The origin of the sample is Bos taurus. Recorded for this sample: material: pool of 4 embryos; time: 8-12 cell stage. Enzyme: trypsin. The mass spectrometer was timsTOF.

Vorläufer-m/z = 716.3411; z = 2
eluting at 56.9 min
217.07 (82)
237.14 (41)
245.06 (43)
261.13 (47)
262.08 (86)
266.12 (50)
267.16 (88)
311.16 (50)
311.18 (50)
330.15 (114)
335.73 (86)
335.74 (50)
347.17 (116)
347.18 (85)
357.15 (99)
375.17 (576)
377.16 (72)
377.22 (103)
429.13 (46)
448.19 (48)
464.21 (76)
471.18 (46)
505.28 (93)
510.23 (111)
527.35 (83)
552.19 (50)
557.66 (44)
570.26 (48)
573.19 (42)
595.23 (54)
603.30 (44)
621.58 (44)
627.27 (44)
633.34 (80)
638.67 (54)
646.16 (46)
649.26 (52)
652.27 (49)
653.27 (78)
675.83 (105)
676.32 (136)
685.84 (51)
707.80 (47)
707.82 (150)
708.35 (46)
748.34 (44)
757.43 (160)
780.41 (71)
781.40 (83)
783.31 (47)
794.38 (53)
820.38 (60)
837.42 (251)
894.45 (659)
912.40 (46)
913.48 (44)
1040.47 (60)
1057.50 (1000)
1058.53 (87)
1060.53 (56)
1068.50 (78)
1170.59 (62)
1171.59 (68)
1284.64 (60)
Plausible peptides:
#1 M[+15.9949]NIYGGFQQMVK (prob. 99%)
PTMs: oxidation on M1
Calculated mass: 1430.6686 Da
Precursor error: -0.7 ppm
Share of listed intensity explained: 55%
Backbone bonds with an ion: 9 of 11
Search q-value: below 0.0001
Source protein: Mitochondrial adenyl nucleotide antiporter SLC25A24 (SLC25A24, A5PJZ1)
Organism: Bos taurus
Observed mass: 1430.668 Da
Residues whose order the peaks leave open: M10-K12
Fragment ions: 245.06: b2-17 | 262.08: b2 | 347.17: a3 | 357.15: b3-18 | 375.17: b3 | 377.22: y3 | 505.28: y4 | 633.34: y5 | 652.27: b6 | 707.82: p-17(2+) | 780.41: y6 | 837.42: y7 | 894.45: y8 | 1040.47: y9-17 | 1057.50: y9 | 1170.59: y10 | 1171.59: y10 isotope | 1284.64: y11